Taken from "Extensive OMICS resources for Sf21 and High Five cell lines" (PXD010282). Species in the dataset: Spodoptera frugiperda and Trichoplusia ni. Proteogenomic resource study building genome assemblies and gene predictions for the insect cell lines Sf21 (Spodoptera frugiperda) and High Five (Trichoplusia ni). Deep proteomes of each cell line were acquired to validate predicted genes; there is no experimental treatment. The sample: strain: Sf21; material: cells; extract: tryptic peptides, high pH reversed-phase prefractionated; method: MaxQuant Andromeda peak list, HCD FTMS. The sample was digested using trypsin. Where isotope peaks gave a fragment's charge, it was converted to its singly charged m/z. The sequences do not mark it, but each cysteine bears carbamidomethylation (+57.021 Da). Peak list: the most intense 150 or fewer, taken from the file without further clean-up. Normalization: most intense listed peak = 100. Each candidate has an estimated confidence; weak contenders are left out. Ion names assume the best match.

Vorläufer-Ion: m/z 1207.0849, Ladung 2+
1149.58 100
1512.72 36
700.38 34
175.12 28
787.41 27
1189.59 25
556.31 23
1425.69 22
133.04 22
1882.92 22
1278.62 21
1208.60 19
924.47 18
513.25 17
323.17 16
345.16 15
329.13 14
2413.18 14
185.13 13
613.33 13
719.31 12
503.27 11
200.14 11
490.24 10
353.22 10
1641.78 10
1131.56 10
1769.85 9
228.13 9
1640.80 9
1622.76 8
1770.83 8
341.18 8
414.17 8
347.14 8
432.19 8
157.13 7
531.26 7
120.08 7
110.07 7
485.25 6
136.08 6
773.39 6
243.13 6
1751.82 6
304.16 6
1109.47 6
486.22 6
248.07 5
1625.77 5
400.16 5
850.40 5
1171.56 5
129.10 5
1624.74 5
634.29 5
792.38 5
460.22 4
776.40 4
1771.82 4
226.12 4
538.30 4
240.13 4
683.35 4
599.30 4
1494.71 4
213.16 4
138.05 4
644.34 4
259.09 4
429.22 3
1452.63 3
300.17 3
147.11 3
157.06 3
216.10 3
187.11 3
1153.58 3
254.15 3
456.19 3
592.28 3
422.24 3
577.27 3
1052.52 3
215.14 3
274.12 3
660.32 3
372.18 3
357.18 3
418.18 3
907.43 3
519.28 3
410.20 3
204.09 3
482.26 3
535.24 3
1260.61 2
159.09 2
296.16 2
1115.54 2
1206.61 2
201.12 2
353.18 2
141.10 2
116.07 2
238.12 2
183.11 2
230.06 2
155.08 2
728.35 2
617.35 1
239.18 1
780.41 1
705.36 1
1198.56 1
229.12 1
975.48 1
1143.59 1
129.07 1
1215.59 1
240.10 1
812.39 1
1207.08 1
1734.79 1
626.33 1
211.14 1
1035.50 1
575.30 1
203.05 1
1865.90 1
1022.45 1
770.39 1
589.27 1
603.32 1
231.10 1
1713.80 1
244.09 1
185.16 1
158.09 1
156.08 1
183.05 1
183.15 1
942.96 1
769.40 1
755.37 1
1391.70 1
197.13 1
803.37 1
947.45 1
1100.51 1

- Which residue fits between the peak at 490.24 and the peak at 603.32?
  For a gap of 113.08, the match is leucine or isoleucine (L/I), with residue mass 113.08.

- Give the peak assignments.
  175.12 = y1, 304.16 = y2, 490.24 = y3, 603.32 = y4, 700.38 = y5, 787.41 = y6, 924.47 = y7, 1052.52 = y8, 1149.58 = y9, 1278.62 = y10, 1425.69 = y11, 1512.72 = y12, 1640.80 = y13, 1769.85 = y14, 1882.92 = y15, 1171.56 = y19^2+, 185.13 = b2, 345.16 = b3, 432.19 = b4, 531.26 = b5, 644.34 = b6, 773.39 = b7, 1713.80 = b15, 158.09 = y1-17, 683.35 = y5-17, 769.40 = y6-18, 770.39 = y6-17, 1035.50 = y8-17, 1131.56 = y9-18, 1260.61 = y10-18, 1494.71 = y12-18, 1622.76 = y13-18, 812.39 = y13-17^2+, 1751.82 = y14-18, 1865.90 = y15-17, 513.25 = b5-18, 626.33 = b6-18, 755.37 = b7-18, 157.13 = a2, 503.27 = a5, 1198.56 = prec-17^2+, 1207.08 = prec^2+, 183.15 = PI-28 internal, 185.16 = VL-28 internal, 187.11 = SV internal, 211.14 = PI internal, 213.16 = VL internal, 215.14 = LE-28 internal, 216.10 = QS internal, 226.12 = PQ internal, 230.06 = CS-18 internal, 243.13 = LE internal, 248.07 = CS internal, 274.12 = LC internal, 300.17 = IW internal, 329.13 = CSV-18 internal, 347.14 = CSV internal, 110.07 = immonium H, 120.08 = immonium F, 133.04 = immonium C(cam), 159.09 = immonium W

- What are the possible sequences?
  ALCSVLEQSFEPQHSPIWER
P(correct): 99%
Alternative assignments: none found